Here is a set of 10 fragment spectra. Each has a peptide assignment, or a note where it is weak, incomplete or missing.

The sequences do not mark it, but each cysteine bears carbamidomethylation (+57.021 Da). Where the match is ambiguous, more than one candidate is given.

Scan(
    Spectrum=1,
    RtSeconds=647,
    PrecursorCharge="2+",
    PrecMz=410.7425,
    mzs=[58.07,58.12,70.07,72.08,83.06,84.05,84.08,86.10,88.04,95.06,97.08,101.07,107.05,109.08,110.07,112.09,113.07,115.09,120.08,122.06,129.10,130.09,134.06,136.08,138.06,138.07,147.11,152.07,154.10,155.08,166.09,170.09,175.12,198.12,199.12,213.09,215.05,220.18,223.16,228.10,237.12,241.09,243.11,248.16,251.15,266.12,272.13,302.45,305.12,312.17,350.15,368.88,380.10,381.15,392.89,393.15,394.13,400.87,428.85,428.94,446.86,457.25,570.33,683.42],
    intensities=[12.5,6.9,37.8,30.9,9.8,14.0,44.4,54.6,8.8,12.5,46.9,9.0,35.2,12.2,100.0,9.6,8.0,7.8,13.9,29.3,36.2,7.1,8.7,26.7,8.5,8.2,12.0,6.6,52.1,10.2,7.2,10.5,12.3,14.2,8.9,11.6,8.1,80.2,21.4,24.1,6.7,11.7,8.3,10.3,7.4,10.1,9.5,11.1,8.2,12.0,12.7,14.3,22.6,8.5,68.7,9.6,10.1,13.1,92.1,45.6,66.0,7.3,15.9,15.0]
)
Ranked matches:
- HLLQGPR - probable, 95%
Elemental formula: C36H61N13O9 | Intensity explained: 23% | Taxon: Saccharomyces cerevisiae | Precursor neutral mass: 819.470 Da
Peak labels:
mz,ion
175.12,y1 +R
457.25,y4 +QGP
570.33,y5 +L
683.42,y6 +L
251.15,b2 +HL
312.17,y3-NH3
223.16,a2
70.07,P immonium
84.05,Q-NH3 immonium
86.10,L/I immonium
101.07,Q immonium
110.07,H immonium
112.09,R-NH3 immonium

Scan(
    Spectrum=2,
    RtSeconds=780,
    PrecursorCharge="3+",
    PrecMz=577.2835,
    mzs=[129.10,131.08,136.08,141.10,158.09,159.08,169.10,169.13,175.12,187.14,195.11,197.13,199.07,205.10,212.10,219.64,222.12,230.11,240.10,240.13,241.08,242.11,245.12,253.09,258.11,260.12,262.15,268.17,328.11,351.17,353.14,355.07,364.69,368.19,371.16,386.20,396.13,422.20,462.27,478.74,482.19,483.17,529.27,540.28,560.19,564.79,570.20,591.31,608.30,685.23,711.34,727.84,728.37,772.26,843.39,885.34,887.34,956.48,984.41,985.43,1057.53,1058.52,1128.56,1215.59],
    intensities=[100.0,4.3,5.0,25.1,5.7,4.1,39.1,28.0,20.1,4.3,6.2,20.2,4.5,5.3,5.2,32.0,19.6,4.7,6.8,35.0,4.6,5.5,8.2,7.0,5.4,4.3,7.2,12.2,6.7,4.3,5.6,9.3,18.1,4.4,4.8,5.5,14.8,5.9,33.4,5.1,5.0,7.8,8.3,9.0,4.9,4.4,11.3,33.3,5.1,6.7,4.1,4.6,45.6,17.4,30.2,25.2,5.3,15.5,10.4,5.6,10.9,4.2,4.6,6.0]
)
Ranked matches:
- EKQESATLDHESISR - secure, 99%
Elemental formula: C70H116N22O29 | Intensity explained: 40% | Taxon: Saccharomyces cerevisiae | Precursor neutral mass: 1728.829 Da
Peak labels:
mz,ion
175.12,y1 +R
262.15,y2 +S
462.27,y4 +SI
591.31,y5 +E
728.37,y6 +H
364.69,y6²⁺
843.39,y7 +D
422.20,y7²⁺
956.48,y8 +L
478.74,y8²⁺
1057.53,y9 +T
529.27,y9²⁺
1128.56,y10 +A
564.79,y10²⁺
1215.59,y11 +S
608.30,y11²⁺
386.20,b3 +EKQ
158.09,y1-NH3
245.12,y2-NH3
711.34,y6-NH3
727.84,y13-H2O²⁺
240.13,b2-H2O
368.19,b3-H2O
242.11,int SAT-H2O
260.12,int SAT

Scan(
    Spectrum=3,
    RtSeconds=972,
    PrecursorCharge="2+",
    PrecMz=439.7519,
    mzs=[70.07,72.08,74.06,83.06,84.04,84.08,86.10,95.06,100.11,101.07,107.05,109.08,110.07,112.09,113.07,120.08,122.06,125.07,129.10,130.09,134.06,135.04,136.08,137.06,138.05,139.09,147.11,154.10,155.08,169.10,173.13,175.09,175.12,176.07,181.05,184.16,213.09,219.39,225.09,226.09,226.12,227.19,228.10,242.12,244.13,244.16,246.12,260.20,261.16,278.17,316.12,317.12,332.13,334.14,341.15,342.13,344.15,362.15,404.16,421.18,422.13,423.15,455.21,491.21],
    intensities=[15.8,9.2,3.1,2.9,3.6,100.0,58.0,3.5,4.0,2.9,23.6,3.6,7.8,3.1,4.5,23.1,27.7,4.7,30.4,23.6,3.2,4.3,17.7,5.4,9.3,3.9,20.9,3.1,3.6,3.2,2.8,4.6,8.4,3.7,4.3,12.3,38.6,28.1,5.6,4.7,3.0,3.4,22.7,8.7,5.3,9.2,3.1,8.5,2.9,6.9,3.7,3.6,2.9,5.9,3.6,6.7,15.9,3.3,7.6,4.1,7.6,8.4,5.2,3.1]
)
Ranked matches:
- KDDLFIK - probable, 90%
Elemental formula: C41H67N9O12 | Intensity explained: 44% | Taxon: Saccharomyces cerevisiae | Precursor neutral mass: 877.489 Da
Peak labels:
mz,ion
147.11,y1 +K
260.20,y2 +I
244.13,b2 +KD
129.10,y1-H2O
130.09,y1-NH3
226.12,b2-H2O
341.15,b3-H2O
342.13,b3-NH3
455.21,b4-NH3
344.15,int DDL
491.21,int DDLF
84.08,K-NH3 immonium
86.10,L/I immonium
120.08,F immonium

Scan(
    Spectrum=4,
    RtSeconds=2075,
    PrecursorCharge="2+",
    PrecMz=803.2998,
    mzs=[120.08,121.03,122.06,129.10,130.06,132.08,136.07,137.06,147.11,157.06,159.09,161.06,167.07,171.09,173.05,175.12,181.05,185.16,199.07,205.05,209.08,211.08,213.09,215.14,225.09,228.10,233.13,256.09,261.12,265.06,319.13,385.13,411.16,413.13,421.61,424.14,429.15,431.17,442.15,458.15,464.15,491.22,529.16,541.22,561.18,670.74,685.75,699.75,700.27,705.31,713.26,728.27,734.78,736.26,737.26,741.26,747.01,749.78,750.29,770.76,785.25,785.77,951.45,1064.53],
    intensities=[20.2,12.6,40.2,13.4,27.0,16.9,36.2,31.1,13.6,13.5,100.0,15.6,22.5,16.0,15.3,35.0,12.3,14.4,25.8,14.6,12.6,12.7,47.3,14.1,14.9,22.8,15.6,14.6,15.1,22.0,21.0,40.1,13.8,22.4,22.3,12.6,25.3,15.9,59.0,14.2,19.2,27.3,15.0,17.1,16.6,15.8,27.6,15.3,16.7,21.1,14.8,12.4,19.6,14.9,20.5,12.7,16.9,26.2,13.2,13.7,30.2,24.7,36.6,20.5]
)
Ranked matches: unassigned
Precursor neutral mass: 1604.585 Da

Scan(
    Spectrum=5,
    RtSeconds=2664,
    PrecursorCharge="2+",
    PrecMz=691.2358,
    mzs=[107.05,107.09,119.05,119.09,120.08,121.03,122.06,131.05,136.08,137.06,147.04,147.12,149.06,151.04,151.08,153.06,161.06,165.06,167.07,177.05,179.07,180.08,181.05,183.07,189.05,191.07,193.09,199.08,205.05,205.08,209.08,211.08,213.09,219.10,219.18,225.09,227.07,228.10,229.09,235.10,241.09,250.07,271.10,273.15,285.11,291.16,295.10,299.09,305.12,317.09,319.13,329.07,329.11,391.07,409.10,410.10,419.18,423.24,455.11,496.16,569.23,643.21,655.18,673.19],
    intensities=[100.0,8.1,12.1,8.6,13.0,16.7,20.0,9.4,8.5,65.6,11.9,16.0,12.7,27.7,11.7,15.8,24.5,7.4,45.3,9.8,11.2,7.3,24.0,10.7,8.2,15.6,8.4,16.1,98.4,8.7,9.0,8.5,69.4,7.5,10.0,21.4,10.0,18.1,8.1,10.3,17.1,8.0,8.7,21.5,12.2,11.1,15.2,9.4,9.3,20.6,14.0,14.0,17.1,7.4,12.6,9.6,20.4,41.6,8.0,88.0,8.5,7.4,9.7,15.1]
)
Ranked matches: no peptide assigned
Precursor neutral mass: 1380.457 Da

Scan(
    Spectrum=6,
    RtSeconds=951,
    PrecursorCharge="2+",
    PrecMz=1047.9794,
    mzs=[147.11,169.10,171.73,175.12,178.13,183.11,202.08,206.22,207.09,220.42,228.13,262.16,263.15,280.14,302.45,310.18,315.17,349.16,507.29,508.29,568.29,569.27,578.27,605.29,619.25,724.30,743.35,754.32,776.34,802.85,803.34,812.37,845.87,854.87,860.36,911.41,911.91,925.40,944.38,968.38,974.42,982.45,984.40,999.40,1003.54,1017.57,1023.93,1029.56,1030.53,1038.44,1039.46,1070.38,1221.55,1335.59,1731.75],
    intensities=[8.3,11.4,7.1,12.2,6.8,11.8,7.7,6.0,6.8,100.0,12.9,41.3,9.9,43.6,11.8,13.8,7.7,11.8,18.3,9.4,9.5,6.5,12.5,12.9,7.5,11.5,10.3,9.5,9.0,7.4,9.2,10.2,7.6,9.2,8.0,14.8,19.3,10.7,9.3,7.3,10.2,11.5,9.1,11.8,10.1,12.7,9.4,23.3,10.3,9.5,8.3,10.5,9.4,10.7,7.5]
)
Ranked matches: unknown
Precursor neutral mass: 2093.944 Da

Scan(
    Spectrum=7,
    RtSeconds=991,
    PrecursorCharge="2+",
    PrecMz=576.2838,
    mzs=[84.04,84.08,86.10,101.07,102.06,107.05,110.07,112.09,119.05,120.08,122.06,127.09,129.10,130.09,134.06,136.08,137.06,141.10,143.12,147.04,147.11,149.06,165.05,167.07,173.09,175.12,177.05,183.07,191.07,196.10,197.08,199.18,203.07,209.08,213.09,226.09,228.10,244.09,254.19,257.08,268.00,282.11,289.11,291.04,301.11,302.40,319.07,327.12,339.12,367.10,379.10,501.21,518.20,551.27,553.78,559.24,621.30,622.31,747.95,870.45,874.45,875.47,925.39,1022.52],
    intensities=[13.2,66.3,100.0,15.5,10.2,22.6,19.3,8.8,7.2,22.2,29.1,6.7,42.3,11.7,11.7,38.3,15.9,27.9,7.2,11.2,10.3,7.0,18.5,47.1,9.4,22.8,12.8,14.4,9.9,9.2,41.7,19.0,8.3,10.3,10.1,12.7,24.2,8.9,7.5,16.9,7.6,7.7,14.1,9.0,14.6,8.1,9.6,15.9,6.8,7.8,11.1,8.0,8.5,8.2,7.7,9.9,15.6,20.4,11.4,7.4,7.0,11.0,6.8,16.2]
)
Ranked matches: no confident match
Precursor neutral mass: 1150.553 Da

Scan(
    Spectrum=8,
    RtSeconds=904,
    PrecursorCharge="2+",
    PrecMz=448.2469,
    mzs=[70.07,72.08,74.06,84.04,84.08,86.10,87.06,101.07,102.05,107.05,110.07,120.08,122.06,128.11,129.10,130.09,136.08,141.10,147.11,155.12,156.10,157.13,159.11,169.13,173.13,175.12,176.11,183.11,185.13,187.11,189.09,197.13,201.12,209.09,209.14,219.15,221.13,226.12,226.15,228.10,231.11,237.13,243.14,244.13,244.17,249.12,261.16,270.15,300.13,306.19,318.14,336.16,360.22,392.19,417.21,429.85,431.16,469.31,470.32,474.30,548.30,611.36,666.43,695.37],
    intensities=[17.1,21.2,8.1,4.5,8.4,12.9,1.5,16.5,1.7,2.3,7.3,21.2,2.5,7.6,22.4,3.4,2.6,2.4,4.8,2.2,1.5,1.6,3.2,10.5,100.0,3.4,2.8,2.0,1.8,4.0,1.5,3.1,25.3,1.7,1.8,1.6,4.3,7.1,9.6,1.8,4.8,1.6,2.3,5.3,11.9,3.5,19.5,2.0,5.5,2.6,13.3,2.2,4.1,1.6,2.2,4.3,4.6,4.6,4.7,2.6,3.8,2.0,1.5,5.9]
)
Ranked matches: not identified
Precursor neutral mass: 894.479 Da

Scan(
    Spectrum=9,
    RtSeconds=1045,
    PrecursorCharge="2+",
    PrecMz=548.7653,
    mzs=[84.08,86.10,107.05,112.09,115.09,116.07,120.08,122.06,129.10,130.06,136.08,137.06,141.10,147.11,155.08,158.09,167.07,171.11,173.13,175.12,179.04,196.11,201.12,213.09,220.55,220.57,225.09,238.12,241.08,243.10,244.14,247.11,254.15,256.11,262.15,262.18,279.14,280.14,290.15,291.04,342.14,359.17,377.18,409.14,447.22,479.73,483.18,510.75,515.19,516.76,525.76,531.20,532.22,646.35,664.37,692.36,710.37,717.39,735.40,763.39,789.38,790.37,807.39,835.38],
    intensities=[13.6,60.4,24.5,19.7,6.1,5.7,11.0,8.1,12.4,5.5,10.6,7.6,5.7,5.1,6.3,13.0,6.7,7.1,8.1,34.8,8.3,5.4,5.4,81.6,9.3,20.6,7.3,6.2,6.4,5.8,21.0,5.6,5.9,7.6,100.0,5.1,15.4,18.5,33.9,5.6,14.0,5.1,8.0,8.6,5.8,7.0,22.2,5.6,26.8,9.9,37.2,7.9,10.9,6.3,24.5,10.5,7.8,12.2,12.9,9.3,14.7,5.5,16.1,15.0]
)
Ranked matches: no confident match
Precursor neutral mass: 1095.516 Da

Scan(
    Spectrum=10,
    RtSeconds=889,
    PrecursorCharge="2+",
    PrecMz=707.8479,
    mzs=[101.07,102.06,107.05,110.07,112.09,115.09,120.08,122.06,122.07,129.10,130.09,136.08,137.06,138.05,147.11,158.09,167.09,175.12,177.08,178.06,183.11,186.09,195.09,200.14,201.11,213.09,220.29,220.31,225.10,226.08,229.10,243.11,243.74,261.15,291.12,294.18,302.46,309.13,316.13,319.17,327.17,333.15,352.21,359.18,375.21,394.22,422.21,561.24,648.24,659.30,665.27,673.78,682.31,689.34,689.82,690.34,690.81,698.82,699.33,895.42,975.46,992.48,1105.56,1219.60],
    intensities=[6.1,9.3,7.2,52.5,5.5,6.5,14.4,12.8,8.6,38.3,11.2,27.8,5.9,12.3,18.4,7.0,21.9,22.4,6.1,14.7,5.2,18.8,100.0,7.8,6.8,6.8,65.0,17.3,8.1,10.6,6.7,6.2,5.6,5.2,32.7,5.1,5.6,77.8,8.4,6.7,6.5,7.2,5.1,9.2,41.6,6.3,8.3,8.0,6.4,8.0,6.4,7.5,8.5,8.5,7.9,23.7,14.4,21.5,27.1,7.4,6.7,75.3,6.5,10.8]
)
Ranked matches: unknown
Precursor neutral mass: 1413.681 Da

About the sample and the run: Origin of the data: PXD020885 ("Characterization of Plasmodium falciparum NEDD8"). Material from Saccharomyces cerevisiae was analysed. The study asks whether Plasmodium falciparum NEDD8 is a functional NEDD8 that conjugates to cullins. HA-tagged PfNEDD8 or yeast Rub1 was expressed in a Saccharomyces cerevisiae rub1 deletion strain, and anti-HA immunoprecipitates were analysed by mass spectrometry in three independent experiments. Immunoprecipitates from the wild type strain served as the negative control. Recorded for this sample: strain: BY4741; material: anti-HA immunoprecipitate of cell lysate; genotype: wild type; treatment: anti-HA immunoprecipitation; medium: YPD; extract: in-gel tryptic digest. Enzyme used for proteolysis: trypsin. MS2 spectra: HCD, acquired on Q Exactive HF.